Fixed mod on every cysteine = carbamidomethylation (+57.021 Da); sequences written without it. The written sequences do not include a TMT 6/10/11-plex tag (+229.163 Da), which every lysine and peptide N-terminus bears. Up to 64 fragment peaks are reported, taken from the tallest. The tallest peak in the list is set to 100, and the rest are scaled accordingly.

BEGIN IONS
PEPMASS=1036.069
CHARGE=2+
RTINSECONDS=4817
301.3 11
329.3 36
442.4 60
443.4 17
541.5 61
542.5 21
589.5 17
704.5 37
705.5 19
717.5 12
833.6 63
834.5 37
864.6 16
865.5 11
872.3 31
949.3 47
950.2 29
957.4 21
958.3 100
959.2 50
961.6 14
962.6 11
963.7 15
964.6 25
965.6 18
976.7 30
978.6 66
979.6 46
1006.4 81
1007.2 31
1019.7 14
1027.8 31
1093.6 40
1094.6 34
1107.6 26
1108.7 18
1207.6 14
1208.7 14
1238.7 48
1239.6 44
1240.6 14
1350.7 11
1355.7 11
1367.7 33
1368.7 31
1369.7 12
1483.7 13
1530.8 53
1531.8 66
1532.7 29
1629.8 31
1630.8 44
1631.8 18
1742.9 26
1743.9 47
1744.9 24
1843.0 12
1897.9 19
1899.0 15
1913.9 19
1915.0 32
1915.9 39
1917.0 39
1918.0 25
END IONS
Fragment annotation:
ion	m/z
a1	301.3
b1	329.3
b2	442.4
b2 13C	443.4
b3	541.5
b3 13C	542.5
y3	589.5
b4	704.5
b4 13C	705.5
y4	717.5
b5	833.6
b5 13C	834.5
y5	864.6
y5 13C	865.5
y12(2+)	872.3
b12(2+)	949.3
y6-NH3	961.6
b6	964.6
b6 13C	965.6
y6	978.6
y6 13C	979.6
b7	1093.6
b7 13C	1094.6
y7	1107.6
y7 13C	1108.7
b8	1207.6
y8	1238.7
y8 13C	1239.6
y9-NH3	1350.7
y9	1367.7
y9 13C	1368.7
y10	1530.8
y11	1629.8
y12	1742.9
Best hit: VIVYEMENFQGKR, secure, 99%
Modified residues: only the fixed ones; Elemental formula: C88[13C]8H153N21[15N]2O25S; Bonds covered: 11 of 12; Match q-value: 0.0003; Protein's organism: Bos taurus

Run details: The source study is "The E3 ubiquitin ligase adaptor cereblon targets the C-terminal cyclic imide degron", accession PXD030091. The study covers Homo sapiens and Bos taurus. Sample details: material: eye lens; extract: tryptic peptides, high-pH reversed-phase fraction; fraction: 4. Proteolysis: trypsin. Measured on Orbitrap Fusion Lumos (CID). The fragment scans are low resolution (about ±0.5 m/z).